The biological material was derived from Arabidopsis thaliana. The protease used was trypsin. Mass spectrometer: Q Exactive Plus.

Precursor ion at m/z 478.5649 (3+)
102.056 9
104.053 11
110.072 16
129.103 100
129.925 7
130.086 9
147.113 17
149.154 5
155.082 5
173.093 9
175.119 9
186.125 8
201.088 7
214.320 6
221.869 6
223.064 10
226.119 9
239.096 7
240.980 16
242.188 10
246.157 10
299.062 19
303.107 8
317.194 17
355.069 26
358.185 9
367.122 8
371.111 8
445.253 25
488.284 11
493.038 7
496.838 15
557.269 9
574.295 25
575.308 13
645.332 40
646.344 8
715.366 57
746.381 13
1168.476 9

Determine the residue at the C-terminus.
R, that is, arginine.

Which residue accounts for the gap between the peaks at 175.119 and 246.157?
A difference of 71.038 is observed; it matches alanine (A), residue mass 71.037.

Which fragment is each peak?
mz,ion
645.332,y6
574.295,y5
445.253,y4
317.194,y3
746.381,y7
104.053,Imm-M
246.157,y2
557.269,b6
102.056,Imm-E
175.119,y1
186.125,b2

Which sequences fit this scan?
GKEAGNMTAEQAAR
Estimated confidence: very strong, 99%
Alternatives: none